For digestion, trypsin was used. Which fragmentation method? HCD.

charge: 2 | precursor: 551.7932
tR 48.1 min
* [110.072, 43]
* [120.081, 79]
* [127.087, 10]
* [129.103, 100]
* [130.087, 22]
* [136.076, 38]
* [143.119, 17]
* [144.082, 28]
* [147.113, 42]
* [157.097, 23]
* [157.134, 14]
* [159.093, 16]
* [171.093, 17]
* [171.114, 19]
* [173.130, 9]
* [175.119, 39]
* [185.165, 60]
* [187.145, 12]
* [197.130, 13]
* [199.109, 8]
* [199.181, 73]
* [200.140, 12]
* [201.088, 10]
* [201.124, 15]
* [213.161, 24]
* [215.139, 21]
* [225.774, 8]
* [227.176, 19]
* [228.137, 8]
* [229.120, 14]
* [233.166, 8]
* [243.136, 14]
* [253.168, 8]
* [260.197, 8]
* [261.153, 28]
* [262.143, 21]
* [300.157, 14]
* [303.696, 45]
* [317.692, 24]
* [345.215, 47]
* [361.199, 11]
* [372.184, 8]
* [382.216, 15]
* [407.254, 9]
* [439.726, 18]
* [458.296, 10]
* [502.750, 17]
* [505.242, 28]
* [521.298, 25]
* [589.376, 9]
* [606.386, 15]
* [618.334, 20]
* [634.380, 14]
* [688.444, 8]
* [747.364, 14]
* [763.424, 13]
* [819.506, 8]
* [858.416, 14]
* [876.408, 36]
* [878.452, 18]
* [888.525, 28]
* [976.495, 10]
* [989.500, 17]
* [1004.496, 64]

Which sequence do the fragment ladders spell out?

Converting the precursor at m/z 551.7932 (2+) to neutral mass gives 1101.572 Da.

y series, reading in from the C-terminus, initial value water plus a proton (19.018):
y1 147.113: +128.095 = K
y2 262.143: +115.030 = D
y4 505.242: +243.099 = maybe D + Q, or E + N, or G + W; order not shown
y5 618.334: +113.092 = L/I
y6 747.364: +129.030 = E
y7 876.408: +129.044 = E
y8 989.500: +113.092 = L/I
From the final y ion to the full peptide (MH+): 113.08 = L/I

Partial sequence: LLEEL(243.099 Da)DK. Each L may be isoleucine.

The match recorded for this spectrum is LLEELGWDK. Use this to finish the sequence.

GW accounts for the 243.099 gap (calc. 243.101).
The peptide's calculated mass is 1101.571 Da.

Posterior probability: 99%
Annotation: 129.103: y1-18, 199.181: a2, 147.113: y1, 876.408: y7, 505.242: y4, 130.087: y1-17, 262.143: y2, 618.334: y5, 227.176: b2, 989.500: y8, 159.093: immonium W, 300.157: internal ELG, 747.364: y6